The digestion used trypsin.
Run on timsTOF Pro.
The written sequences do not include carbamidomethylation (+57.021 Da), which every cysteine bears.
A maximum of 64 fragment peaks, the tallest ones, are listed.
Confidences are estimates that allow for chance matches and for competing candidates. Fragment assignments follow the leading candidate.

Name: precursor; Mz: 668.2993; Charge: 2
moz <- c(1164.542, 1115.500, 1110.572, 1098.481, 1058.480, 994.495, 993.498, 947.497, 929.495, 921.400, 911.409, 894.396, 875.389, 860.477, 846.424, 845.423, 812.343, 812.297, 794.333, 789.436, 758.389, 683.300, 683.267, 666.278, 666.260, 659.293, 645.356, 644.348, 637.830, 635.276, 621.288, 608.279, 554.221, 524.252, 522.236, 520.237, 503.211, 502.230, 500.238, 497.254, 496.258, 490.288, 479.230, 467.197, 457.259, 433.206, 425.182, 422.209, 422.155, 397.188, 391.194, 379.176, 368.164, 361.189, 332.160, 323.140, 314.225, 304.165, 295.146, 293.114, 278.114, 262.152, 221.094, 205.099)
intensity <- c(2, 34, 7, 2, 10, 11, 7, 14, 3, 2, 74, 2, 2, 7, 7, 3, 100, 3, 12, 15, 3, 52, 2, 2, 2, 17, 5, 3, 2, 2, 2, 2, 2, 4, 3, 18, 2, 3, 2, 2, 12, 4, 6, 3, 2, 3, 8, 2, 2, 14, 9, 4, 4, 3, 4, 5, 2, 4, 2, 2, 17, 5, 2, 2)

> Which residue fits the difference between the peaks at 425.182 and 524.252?
Gap 99.070: valine (V), residue mass 99.068.

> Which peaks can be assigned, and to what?
205.099 → int GF
221.094 → b2
262.152 → y2
278.114 → b3
293.114 → int EY
304.165 → int GFV
368.164 → int YGF
391.194 → y3
397.188 → a4
422.155 → int EYE
425.182 → b4
433.206 → int GFVE
496.258 → a5
502.230 → y4-H2O
503.211 → y4-NH3
520.237 → y4
524.252 → b5
659.293 → prec-H2O^2
666.278 → y5-NH3
683.300 → y5
794.333 → y6-H2O
812.343 → y6
911.409 → y7
1058.480 → y8
1098.481 → y9-NH3
1115.500 → y9

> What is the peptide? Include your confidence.
1. GYGFVEYEESR (confidence 99%)

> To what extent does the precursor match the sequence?
Error in ppm: +4.6 (calculated m/z 668.2962).

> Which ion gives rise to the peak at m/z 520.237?
The ion at m/z 520.237 is y4, corresponding to the last 4 residues (EESR), charge 1+.

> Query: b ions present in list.
b2, b3, b4 and b5.

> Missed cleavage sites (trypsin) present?
Missed cleavages: none.